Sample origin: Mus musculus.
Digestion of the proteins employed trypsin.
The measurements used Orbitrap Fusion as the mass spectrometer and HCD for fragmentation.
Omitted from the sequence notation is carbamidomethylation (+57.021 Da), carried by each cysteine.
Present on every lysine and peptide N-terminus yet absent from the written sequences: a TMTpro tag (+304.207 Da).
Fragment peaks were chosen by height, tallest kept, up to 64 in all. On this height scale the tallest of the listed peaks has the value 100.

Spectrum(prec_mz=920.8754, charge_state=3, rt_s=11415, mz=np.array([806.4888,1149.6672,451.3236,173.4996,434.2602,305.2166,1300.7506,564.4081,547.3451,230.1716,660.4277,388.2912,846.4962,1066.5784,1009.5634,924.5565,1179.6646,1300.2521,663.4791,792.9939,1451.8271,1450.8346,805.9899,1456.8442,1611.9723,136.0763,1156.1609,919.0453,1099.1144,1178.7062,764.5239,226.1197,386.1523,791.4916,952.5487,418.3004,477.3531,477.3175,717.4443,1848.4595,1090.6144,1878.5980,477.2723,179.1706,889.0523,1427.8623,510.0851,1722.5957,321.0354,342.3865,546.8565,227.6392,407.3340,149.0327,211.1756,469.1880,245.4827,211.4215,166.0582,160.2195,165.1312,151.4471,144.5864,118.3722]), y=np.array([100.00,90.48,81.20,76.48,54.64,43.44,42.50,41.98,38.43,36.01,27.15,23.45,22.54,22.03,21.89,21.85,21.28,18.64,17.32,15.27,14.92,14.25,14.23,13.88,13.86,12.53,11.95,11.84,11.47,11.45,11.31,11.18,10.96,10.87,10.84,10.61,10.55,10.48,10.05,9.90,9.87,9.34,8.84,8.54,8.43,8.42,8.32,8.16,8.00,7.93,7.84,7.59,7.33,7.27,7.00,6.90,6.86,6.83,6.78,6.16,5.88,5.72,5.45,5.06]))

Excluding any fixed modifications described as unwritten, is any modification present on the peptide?
No, none to report.

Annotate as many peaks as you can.
imm(Y): 136.0763
int. PQ: 226.1197
tag ion: 305.2166
int. PQC: 386.1523
b(1)+: 434.2602
y(1)+: 451.3236
b(2)+: 547.3451
y(2)+: 564.4081
b(3)+: 660.4277
y(3)+: 663.4791
b(4)+: 717.4443
y(4)+: 764.5239
y(8)++: 791.4916
b(9)++: 806.4888
b(5)+: 846.4962
b(11)++: 919.0453
y(5)+: 924.5565
b(6)+: 1009.5634
b(7)+: 1066.5784
b(14)-NH3++: 1090.6144
b(14)++: 1099.1144
y(7)+: 1149.6672
b(8)+: 1179.6646
b(9)+: 1611.9723

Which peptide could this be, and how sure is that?
ELLGEYGLKPQCTVIK (confident, 99%)

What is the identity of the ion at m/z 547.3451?
The signal at m/z 547.3451 is annotated b(2)+: the first 2 residues (EL), charge 1+.

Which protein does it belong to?
Ubiquitin-like protein ISG15 (Isg15, Q64339), residues 133 to 148.

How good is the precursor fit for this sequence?
Theoretical m/z = 920.8765, thus error = -1.2 ppm.

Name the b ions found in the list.
b1, b2, b3, b4, b5, b6, b7, b8, b9, b11 and b14.